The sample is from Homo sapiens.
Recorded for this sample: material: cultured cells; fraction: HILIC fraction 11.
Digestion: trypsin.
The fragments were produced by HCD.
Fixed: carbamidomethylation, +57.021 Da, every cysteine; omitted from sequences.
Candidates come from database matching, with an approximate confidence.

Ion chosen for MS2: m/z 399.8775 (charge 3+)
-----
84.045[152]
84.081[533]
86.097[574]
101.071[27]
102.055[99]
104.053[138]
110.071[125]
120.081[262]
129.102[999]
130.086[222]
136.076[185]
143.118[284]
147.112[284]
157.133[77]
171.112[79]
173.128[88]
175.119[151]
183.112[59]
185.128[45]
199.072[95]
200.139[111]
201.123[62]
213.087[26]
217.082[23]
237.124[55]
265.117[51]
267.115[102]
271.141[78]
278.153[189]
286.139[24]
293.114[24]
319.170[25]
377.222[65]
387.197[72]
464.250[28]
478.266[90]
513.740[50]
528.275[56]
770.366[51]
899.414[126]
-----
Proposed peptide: VAKEYETVMK
Conf.: 0.99
Modified residues: none; Bonds covered: 7 of 9; Protein match: Cleavage stimulation factor subunit 3 (CSTF3, Q12996)
Matched peaks:
-----
84.045[152] [immonium E-H2O]
84.081[533] [immonium K-NH3]
86.097[574] [none]
101.071[27] [none]
102.055[99] [immonium E]
104.053[138] [immonium M]
110.071[125] [none]
120.081[262] [none]
129.102[999] [y1-H2O]
130.086[222] [y1-NH3]
136.076[185] [immonium Y]
143.118[284] [a2]
147.112[284] [y1]
157.133[77] [none]
171.112[79] [b2]
173.128[88] [none]
175.119[151] [none]
183.112[59] [none]
185.128[45] [none]
199.072[95] [none]
200.139[111] [none]
201.123[62] [none]
213.087[26] [none]
217.082[23] [none]
237.124[55] [none]
265.117[51] [none]
267.115[102] [none]
271.141[78] [none]
278.153[189] [y2]
286.139[24] [none]
293.114[24] [none]
319.170[25] [none]
377.222[65] [y3]
387.197[72] [none]
464.250[28] [none]
478.266[90] [y4]
513.740[50] [none]
528.275[56] [none]
770.366[51] [y6]
899.414[126] [y7]
-----